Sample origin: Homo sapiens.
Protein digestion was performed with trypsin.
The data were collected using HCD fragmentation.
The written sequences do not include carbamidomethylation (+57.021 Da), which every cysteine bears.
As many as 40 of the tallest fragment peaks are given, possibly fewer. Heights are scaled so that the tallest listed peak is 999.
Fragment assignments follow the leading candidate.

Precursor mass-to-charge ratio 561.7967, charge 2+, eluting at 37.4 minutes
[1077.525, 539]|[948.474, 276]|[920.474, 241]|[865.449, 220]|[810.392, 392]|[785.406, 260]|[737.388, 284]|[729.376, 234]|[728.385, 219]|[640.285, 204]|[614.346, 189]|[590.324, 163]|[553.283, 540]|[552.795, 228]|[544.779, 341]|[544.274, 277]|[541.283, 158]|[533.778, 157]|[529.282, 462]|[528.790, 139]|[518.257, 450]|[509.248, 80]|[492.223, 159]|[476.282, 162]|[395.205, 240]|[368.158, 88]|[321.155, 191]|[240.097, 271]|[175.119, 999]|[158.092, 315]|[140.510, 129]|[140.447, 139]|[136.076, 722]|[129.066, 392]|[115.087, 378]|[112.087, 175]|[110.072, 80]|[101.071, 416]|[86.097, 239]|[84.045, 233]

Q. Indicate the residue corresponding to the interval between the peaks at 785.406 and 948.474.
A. Between the peaks lies a gap of 163.068, matching tyrosine (Y), for which the residue mass is 163.063.

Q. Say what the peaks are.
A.
86.097  imm(L/I)
101.071  a2
112.087  imm(R-NH3)
129.066  b2
136.076  imm(Y)
158.092  y1-NH3
175.119  y1
321.155  y2-NH3
395.205  y3
492.223  y4-NH3
509.248  y4
552.795  precursor-H2O(2+)
553.283  precursor-NH3(2+)
614.346  b6
640.285  y5
728.385  b7
785.406  b8
810.392  y7
920.474  a9
948.474  b9

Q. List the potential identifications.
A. GAR[Dimethyl]GLMNGYR
Posterior probability: 0.85
Close rivals: another sequence or form, probability 0.15